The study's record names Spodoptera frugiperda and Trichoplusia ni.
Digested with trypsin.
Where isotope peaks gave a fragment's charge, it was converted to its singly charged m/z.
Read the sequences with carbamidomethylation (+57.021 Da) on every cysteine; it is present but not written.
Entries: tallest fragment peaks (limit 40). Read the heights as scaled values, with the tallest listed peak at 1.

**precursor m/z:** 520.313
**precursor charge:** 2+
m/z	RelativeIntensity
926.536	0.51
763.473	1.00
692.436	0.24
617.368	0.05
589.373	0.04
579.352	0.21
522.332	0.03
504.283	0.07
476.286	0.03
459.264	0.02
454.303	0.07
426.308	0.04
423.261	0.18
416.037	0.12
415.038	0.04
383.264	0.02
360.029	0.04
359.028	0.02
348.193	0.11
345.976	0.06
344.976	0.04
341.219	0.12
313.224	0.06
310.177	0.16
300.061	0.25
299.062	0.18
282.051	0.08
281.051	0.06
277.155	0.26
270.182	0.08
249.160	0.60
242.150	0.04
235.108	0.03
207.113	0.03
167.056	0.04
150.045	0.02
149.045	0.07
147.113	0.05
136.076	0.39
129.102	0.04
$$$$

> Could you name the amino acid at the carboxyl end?
Lysine, K.

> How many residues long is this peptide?
9 amino acid residues.

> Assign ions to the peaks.
147.113 is y1, 310.177 is y2, 423.261 is y3, 522.332 is y4, 579.352 is y5, 692.436 is y6, 763.473 is y7, 926.536 is y8, 277.155 is b2, 348.193 is b3, 617.368 is b6, 129.102 is y1-18, 249.160 is a2, 589.373 is a6, 207.113 is YA-28 internal, 235.108 is YA internal, 242.150 is ALG internal, 270.182 is LGV internal, 341.219 is ALGV internal, 383.264 is LGVL internal, 136.076 is imm. Y

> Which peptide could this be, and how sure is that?
IYALGVLYK
Assignment confidence: confident

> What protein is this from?
Synaptobrevin homolog YKT6 (LOC113495661, A0A7E5VQ72, Trichoplusia ni), residues 4 to 12.

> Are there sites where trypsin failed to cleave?
None were missed.